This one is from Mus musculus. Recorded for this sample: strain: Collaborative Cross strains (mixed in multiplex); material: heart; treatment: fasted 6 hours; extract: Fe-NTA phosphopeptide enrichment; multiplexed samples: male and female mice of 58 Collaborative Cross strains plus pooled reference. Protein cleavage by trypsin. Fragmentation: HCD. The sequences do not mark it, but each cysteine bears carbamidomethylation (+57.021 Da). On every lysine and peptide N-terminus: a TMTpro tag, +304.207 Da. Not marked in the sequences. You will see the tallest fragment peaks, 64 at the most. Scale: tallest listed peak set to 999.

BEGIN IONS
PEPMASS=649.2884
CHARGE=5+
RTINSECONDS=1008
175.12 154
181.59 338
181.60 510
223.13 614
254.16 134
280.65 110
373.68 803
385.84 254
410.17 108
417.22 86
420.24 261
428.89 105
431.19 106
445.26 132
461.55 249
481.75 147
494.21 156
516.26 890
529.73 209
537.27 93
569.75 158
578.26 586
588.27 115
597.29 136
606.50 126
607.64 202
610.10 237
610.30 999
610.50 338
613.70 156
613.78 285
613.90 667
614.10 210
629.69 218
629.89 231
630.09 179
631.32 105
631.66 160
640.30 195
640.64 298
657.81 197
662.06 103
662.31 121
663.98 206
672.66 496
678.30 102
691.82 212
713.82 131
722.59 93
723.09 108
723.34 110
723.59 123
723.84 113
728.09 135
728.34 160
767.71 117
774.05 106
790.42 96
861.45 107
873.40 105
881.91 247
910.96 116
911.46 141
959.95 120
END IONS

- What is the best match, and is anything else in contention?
  DGAERES[Phospho]PRPPAAAEAPAGS[Phospho]DGEDGGRR
Confidence in the match: confident, 99%

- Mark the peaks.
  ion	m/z
y1	175.12
y4++	223.13
internal PR	254.16
y5++	280.65
y7++	373.68
b5++	417.22
b1	420.24
y8++	431.19
y4	445.26
b9+++	461.55
b6++	481.75
y10-H3PO4++	494.21
b7-H3PO4++	516.26
y11-H3PO4++	529.73
internal PPAAAE	537.27
y12-H3PO4++	578.26
b14+++	597.29
prec-H3PO4^5	629.69
prec-H3PO4^5 M+1	629.89
prec-H3PO4^5 M+2	630.09
b15+++	640.30
b15+++ M+1	640.64
b16+++	663.98
y14-H3PO4++	678.30
b9++	691.82
y15-H3PO4++	713.82
y7-H2O	728.34
y19-H3PO4++	881.91
b15-H3PO4++	910.96
b15-H3PO4++ M+1	911.46
b15++	959.95

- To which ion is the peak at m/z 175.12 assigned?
  Assignment for m/z 175.12: y1, i.e. the last residue (R), charge 1+.

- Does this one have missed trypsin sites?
  Missed cleavage count: 2; located after R5 and R27.

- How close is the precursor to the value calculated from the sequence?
  Calculated m/z 649.2895 implies an error of -1.7 ppm.